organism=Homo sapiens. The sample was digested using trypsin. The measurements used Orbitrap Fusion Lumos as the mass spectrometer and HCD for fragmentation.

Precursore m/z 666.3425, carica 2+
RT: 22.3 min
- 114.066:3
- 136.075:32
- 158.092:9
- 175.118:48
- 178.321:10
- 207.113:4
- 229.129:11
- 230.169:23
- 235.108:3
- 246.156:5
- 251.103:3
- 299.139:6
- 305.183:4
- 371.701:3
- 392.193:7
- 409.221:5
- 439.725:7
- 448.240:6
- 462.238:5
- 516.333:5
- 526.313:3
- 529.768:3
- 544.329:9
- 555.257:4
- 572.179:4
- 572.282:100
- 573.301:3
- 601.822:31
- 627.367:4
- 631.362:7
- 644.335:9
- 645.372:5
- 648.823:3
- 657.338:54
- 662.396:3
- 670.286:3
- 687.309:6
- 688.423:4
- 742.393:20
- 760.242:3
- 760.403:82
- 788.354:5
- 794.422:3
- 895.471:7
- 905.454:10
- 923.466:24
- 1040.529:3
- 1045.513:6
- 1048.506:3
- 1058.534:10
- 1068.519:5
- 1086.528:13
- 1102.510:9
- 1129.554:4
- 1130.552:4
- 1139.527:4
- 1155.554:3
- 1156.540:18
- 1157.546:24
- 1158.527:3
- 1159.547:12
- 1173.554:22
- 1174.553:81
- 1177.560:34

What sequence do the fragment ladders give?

Since the precursor at m/z 666.3425 has charge 2+, its neutral mass is 1330.670 Da.

y ladder, starting at 19.018 for water plus a proton, read from the C-terminus:
y1 175.118: +156.100 = R
y2 246.156: +71.038 = A
y3 409.221: +163.065 = Y
y4 572.282: +163.061 = Y
y5 687.309: +115.027 = D
y6 788.354: +101.045 = T
Last y ion to whole peptide (MH+): 543.32 = possibly K(+229.16) + W (order not shown)

The b series goes from the N-terminus, and its starting value is a proton (1.007):
b? 544.329: +543.322 = possibly K(+229.16) + W (order not shown)
b? 645.372: +101.043 = T
b? 760.403: +115.031 = D
b? 923.466: +163.063 = Y
b? 1086.528: +163.062 = Y
Mass difference, last b ion to MH+ minus H2O: 227.14 = possibly A + R, or L/I + N, or Q + V (order not shown)

That gives (543.322 Da)TDYYAR; these steps do not settle the rest.

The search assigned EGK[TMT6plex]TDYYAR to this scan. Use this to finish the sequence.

EGK[TMT6plex] accounts for the 543.322 gap (calc. 543.322).
The whole peptide comes to 1330.672 Da, against 1330.670 measured.

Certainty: near certain, 99%
Ions assigned:
ion	m/z
y4	572.282
b5	760.403
prec-H2O^2+	657.338
y1	175.118
imm(Y)	136.075
y8^2+	601.822
b6	923.466
cleaved tag	230.169
b5-H2O	742.393
b7	1086.528
y2-NH3	229.129
b6-H2O	905.454
a7	1058.534
b3	544.329
y1-NH3	158.092
y3-NH3	392.193
a6	895.471
GK[TMT6plex]TD internal	631.362
y5	687.309
b4	645.372
y3	409.221
y2	246.156
y6	788.354
b7-H2O	1068.519
b6^2+	462.238
a3	516.333
b4-H2O	627.367
y4-NH3	555.257
YA-CO internal	207.113
y5-NH3	670.286
b5-H2O^2+	371.701
YA internal	235.108
b3-H2O	526.313